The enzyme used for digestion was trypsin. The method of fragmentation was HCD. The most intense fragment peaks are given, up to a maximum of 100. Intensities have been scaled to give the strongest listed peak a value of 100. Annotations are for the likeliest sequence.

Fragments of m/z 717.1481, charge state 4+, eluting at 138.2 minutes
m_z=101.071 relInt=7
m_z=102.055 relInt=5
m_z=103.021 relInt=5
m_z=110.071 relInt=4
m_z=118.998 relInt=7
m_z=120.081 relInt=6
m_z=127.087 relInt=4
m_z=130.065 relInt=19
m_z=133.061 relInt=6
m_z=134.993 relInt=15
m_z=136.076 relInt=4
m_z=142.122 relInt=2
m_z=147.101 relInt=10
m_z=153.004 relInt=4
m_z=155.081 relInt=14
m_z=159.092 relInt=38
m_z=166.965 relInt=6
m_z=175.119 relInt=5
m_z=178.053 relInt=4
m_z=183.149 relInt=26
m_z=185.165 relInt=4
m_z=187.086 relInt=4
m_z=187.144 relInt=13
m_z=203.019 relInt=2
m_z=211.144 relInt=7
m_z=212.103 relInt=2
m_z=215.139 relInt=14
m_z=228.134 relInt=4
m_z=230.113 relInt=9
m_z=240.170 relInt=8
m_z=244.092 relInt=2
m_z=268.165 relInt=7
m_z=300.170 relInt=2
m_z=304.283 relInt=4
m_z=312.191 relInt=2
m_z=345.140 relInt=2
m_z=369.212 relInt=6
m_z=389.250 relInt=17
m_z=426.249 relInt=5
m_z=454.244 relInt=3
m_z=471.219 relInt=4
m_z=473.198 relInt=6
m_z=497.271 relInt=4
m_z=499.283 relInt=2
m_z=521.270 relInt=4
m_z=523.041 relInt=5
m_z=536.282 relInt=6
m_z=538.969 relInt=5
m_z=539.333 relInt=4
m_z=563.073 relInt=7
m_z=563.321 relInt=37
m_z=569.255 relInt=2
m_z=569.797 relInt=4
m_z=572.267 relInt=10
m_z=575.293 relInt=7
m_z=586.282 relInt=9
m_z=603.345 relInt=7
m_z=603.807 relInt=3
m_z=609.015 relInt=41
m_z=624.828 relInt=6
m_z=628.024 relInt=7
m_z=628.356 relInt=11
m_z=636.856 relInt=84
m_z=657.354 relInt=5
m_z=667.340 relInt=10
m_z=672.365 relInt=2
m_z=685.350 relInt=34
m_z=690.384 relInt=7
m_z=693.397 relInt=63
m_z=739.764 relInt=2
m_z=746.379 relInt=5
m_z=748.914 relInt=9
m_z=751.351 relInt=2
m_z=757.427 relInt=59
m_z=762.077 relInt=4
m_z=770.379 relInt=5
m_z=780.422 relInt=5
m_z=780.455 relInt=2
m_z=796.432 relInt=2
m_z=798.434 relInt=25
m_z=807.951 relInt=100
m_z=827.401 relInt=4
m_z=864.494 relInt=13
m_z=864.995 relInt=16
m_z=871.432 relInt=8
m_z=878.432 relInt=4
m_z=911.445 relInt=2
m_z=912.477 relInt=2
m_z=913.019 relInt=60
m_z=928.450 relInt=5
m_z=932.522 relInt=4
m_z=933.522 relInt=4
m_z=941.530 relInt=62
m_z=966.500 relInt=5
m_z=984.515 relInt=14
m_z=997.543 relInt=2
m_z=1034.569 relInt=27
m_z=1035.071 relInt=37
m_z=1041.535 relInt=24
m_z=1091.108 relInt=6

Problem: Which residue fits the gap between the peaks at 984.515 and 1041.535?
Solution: That is a gap of 57.020, so it matches glycine (G) (residue mass 57.021).

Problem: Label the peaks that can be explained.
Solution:
175.119,y1 +R
389.250,y3 +LT
672.365,y6 +PAD
563.321,y10++
636.856,y11++ +F
693.397,y12++ +I
757.427,y13++ +Q
807.951,y14++ +T
538.969,y14+++
864.494,y15++ +I
913.019,y16++ +P
609.015,y16+++
941.530,y17++ +G
628.024,y17+++
1034.569,y18++ +W
1091.108,y19++ +L
215.139,b2 +IT
586.282,b6
685.350,b7 +V
798.434,b8 +L
984.515,b9 +W
1041.535,b10 +G
748.914,y13-NH3++
932.522,y17-H2O++
569.255,b6-NH3
667.340,b7-H2O
780.422,b8-H2O
966.500,b9-H2O
187.144,a2
657.354,a7
127.087,int GP-CO
155.081,int GP
183.149,int PI-CO
211.144,int PI
212.103,int TQ-H2O
228.134,int QV
230.113,int TQ
244.092,int GGE
268.165,int GPI
300.170,int LW
312.191,int PIT
345.140,int TGGE
369.212,int GPIT
454.244,int LWGP
101.071,immonium Q
102.055,immonium E
120.081,immonium F
159.092,immonium W
628.356,y17+++ isotope
864.995,y15++ isotope
1035.071,y18++ isotope

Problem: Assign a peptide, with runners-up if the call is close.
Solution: ITGGEQVLWGPITQIFPTVRPADLTR
Posterior probability: 99%